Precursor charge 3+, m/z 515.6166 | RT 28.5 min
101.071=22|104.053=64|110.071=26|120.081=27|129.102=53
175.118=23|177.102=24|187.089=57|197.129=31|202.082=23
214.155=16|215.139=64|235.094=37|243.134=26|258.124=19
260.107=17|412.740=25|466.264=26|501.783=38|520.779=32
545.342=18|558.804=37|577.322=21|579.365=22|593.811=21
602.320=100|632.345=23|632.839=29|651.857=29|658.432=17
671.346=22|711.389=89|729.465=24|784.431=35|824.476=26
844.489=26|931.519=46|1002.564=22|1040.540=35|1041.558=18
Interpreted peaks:
175.118 → y(1)
545.342 → y(4)
658.432 → y(5)
729.465 → y(6)
844.489 → y(7)
931.519 → y(8)
466.264 → y(8)^2
1002.564 → y(9)
501.783 → y(9)^2
558.804 → y(10)^2
602.320 → y(11)^2
651.857 → y(12)^2
243.134 → b(2)
593.811 → y(11)-17^2
215.139 → a(2)
First choice: ELVSNASDALEKLR
Certainty: firm
Other possibilities: none close
Elemental formula: C65H113N19O24
Error: +4.8 ppm
Intensity explained: 39%
Protein's organism: Akkermansia muciniphila
Precursor neutral mass: 1543.828 Da
Stretches of unproven order: E1-L2, E11-L13

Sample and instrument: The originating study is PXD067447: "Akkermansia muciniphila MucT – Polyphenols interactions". Source species: Akkermansia muciniphila ATCC BAA-835. Conditions of this sample: strain: MucT (ATCC BAA-835); material: cells; medium: basal medium; treatment: vehicle control; time: 21 h. Protease: trypsin. Setup: Orbitrap Exploris 480, HCD.